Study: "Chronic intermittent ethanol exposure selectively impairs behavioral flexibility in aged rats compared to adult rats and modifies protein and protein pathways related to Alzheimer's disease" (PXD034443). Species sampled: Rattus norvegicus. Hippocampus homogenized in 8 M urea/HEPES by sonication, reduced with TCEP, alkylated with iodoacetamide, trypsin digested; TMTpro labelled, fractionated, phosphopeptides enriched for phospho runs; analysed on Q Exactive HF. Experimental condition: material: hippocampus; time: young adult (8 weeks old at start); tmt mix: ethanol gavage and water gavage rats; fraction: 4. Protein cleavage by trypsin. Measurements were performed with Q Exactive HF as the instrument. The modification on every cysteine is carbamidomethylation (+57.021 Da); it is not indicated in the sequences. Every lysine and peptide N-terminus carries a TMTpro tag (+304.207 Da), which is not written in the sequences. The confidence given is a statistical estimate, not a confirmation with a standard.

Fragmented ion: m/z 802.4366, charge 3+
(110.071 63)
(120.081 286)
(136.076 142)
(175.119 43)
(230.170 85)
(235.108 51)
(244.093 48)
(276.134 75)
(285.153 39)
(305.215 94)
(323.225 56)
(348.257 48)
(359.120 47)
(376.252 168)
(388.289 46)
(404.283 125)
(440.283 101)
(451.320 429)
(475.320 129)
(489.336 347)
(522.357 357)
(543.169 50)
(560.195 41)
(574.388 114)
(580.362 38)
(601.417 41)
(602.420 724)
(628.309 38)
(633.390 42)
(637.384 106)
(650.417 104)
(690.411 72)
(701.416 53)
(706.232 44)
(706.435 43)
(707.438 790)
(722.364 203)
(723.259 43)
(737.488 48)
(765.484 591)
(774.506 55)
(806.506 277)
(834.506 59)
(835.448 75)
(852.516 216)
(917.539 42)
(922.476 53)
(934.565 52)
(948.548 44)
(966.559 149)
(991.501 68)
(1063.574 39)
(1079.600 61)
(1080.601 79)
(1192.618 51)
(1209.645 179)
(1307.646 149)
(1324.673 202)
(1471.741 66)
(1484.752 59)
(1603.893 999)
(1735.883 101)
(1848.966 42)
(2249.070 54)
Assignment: AIIYSNNEDFQVGQAK (confident, 99%)
Modifications: only the fixed ones | Elemental formula: C95[13C]14H171N23[15N]4O33 | Calculated monoisotopic mass: 2404.2884 Da | Mass error: -0.2 ppm | Backbone bonds with an ion: 15 of 15 | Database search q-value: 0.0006 | From protein: Transketolase (Tkt, P50137) | Protein positions: 478-493 | Protein's organism: Rattus norvegicus | Neutral mass: 2404.288 Da | Termini: one end was not made by the enzyme | Residues whose order the peaks leave open: none
Marked peaks:
707.44	y_4
602.42	b_3
765.48	b_4
451.32	y_1
522.36	y_2
489.34	b_2
120.08	Imm-F
806.51	y_5
852.52	b_5
1324.67	b_9
1209.65	b_8
376.25	b_1
1307.65	b_9-NH3
966.56	b_6
136.08	Imm-Y
650.42	y_3
305.22	whole tag
1080.60	b_7
276.13	int FQ
690.41	y_4-NH3
1471.74	b_10
834.51	b_5-H2O
934.57	y_6
1192.62	b_8-NH3
737.49	a_4
244.09	int NE
348.26	a_1
359.12	int NED
948.55	b_6-H2O
917.54	y_6-NH3
633.39	y_3-NH3
1063.57	b_7-NH3